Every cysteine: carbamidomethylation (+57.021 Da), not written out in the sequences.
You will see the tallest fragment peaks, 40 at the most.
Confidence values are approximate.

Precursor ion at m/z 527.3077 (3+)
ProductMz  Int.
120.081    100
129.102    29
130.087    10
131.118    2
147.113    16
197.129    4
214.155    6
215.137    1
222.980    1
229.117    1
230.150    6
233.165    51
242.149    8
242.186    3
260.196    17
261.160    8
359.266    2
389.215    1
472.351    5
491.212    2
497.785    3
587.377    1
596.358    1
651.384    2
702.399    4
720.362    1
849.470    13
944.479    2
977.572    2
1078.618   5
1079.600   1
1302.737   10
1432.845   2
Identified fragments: 147.113: y1; 260.196: y2; 359.266: y3; 472.351: y4; 587.377: y5; 702.399: y6; 849.470: y7; 977.572: y8; 1078.618: y9; 596.358: y10++; 1432.845: y12; 261.160: b2; 389.215: b3; 129.102: y1-H2O; 130.087: y1-NH3; 242.186: y2-H2O; 1302.737: y11-NH3; 651.384: y11-H2O++; 233.165: a2; 197.129: LT-H2O internal; 214.155: LQ-CO internal; 215.137: LT internal; 229.117: DL internal; 230.150: TK internal; 242.149: LQ internal; 491.212: FDDL internal; 120.081: immonium F
Peptide call: FLQLTKFDDLVLK [high]
PTMs: none | Molecular formula: C76H122N16O20 | Theoretical neutral mass: 1578.9021 Da | Mass error: -0.5 ppm | Backbone bonds with an ion: 12 of 12 | Protein match: Thiamine thiazole synthase (thi4, A0A060HED3) | Protein's organism: Nitrososphaera viennensis

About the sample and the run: The sample was prepared from Nitrososphaera viennensis EN76. Experimental condition: strain: EN76; material: cells; treatment: copper limitation (TETA chelator); time: 13 days; extract: TRIzol protein extract. The proteins underwent trypsin digestion. Run on Q Exactive Plus. These are deconvoluted peaks, so an ion of higher charge, the precursor included, can appear at its 1+ m/z.